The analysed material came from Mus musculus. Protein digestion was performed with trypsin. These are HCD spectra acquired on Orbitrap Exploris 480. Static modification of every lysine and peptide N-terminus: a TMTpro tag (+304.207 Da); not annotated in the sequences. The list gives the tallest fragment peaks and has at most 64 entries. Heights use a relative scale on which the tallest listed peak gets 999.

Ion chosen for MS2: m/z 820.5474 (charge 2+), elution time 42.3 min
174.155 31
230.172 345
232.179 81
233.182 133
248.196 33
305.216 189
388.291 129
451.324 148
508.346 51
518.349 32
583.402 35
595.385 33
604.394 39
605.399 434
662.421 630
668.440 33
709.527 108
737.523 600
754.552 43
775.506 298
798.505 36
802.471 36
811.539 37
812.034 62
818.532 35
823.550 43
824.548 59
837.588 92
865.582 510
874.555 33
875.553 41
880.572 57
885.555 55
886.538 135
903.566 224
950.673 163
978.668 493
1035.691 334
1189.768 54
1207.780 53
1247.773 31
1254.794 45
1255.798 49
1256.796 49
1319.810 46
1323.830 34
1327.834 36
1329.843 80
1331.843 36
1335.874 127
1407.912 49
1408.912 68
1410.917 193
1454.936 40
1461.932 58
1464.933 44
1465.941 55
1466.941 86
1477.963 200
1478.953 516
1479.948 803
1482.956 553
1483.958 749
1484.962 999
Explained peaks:
y1: 451.324
y2: 508.346
y3: 605.399
y4: 662.421
y5: 775.506
y6: 903.566
b1: 737.523
b2: 865.582
b3: 978.668
b4: 1035.691
b4^2+: 518.349
b6: 1189.768
b6^2+: 595.385
y6-NH3: 886.538
a1: 709.527
a2: 837.588
a3: 950.673
precursor-H2O^2+: 811.539
precursor-NH3^2+: 812.034
whole tag: 305.216
Call: KQLGPGK
Est. probability: 99%
Intensity explained: 42%
Cleavages seen: 6 of 6
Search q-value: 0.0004
Source protein: Excitatory amino acid transporter 2 (Slc1a2, P43006)
Position in protein: 151-157
Residues the ladder does not order: none